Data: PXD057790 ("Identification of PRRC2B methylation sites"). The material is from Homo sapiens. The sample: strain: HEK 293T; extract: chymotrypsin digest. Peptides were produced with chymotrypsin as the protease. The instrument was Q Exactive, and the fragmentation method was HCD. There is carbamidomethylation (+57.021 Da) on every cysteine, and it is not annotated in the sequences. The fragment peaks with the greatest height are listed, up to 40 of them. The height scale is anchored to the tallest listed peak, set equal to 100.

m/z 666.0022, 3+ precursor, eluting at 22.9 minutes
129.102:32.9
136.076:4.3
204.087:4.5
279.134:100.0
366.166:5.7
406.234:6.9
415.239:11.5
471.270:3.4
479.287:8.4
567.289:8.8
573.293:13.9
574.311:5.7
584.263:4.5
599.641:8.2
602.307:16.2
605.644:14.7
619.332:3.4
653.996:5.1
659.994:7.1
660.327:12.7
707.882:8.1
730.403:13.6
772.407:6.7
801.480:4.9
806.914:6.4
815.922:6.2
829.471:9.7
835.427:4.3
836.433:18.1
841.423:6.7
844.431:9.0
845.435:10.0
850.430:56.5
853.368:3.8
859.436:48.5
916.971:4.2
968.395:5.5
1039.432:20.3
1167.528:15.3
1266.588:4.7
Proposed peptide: RVTGGMKVKADRDESSPY, probability 99%
Modified residues: none; Chemical formula: C83H138N26O29S; Theoretical neutral mass: 1994.9844 Da; Explained intensity: 73%; Backbone bonds with an ion: 11 of 17; Precursor neutral mass: 1994.985 Da
Peak annotations: 279.134 [y2], 850.430 [b16-H2O++], 859.436 [b16++], 1039.432 [y9], 602.307 [b6], 1167.528 [y10], 730.403 [b7], 660.327 [precursor-NH3+++], 415.239 [b8++], 829.471 [b8], 479.287 [b9++], 707.882 [b13++], 659.994 [precursor-H2O+++], 406.234 [b8-H2O++], 772.407 [b14++], 806.914 [b15-H2O++], 815.922 [b15++], 574.311 [a6], 366.166 [y3], 968.395 [y8], 801.480 [a8], 1266.588 [y11], 584.263 [y10++], 136.076 [Y immonium], 853.368 [y7], 471.270 [b5]